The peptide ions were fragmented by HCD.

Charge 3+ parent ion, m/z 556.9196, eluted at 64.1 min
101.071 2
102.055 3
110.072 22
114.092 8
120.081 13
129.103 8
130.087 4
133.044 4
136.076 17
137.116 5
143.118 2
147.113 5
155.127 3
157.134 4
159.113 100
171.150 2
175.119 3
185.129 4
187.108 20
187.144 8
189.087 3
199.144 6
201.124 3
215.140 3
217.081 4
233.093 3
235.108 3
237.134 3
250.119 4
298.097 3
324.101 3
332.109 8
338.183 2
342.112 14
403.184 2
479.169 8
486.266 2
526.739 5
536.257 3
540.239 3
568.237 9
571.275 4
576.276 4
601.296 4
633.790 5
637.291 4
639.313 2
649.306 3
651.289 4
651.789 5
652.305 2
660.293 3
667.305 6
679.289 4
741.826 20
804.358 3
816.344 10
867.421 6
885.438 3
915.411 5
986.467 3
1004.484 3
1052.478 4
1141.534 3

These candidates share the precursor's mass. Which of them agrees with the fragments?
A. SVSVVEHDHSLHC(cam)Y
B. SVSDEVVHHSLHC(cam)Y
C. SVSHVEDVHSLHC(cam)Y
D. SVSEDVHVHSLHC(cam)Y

D

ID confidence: 0.99
Labelled peaks: 102.055: E immonium, 110.072: H immonium, 133.044: C(cam) immonium, 136.076: Y immonium, 159.113: a2, 187.108: b2, 189.087: int(SE-CO), 201.124: int(SL), 217.081: int(SE), 237.134: int(VH), 298.097: int(HC(cam)), 324.101: y2-H2O, 332.109: int(SED), 338.183: int(HSL), 342.112: y2, 403.184: b4, 479.169: y3, 526.739: y8++, 576.276: y9++, 633.790: y10++, 679.289: y5, 741.826: y12++, 816.344: y6, 915.411: y7, 1052.478: y8